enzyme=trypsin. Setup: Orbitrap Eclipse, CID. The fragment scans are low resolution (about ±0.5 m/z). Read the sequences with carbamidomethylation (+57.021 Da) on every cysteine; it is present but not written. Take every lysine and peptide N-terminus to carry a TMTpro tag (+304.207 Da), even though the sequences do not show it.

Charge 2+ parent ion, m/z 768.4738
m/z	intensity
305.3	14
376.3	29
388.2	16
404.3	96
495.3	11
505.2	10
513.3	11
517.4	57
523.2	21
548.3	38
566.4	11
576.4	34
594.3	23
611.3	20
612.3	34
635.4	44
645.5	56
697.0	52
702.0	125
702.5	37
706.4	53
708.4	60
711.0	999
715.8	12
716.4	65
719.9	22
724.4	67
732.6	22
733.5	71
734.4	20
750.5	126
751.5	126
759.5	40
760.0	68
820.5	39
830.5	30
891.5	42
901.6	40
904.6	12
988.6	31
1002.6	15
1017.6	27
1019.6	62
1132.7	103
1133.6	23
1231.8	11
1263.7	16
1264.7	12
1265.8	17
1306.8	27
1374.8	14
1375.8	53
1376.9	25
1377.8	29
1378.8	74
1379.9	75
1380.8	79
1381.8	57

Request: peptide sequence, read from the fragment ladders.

Precursor m/z = 768.4738, charge = 2+, neutral mass = 1534.933 Da.

Beginning at water plus a proton (19.018), read the y ions from the C-terminus:
y2 548.3: +529.3 = maybe K(+304.21) + P; order not shown
y3 635.4: +87.1 = S
y4 706.4: +71.0 = A
y5 820.5: +114.1 = N
y6 891.5: +71.0 = A
y7 1019.6: +128.1 = Q
y8 1132.7: +113.1 = L/I
Last y ion to whole peptide (MH+): 403.2 = V with the terminal +304.21

Reading from the N-terminal end, the b series starts at a proton (1.007):
b1 404.3: +403.3 = V with the terminal +304.21
b2 517.4: +113.1 = L/I
b3 645.5: +128.1 = Q
b4 716.4: +70.9 = A
b5 830.5: +114.1 = N
b6 901.6: +71.1 = A
b7 988.6: +87.0 = S
Last b ion to whole peptide (MH+, less water): 529.3 = maybe K(+304.21) + P; order not shown

Together the steps give VLQANAS[gap 529.3], with each open stretch written as its mass. I and L are not distinguished.

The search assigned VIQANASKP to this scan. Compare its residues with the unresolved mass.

529.3 = K[+304.2071]P (calculated 529.355)
Its calculated mass is 1534.933 Da, and the precursor gives 1534.933.

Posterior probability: 99%
Labelled peaks: 376.3 (a1), 404.3 (b1), 517.4 (b2), 548.3 (y2), 635.4 (y3), 645.5 (b3), 702.0 (b8-18^2), 706.4 (y4), 711.0 (b8^2), 716.4 (b4), 759.5 (precursor-18^2), 820.5 (y5), 830.5 (b5), 891.5 (y6), 901.6 (b6), 988.6 (b7), 1019.6 (y7), 1132.7 (y8), 1133.6 (y8 M+1)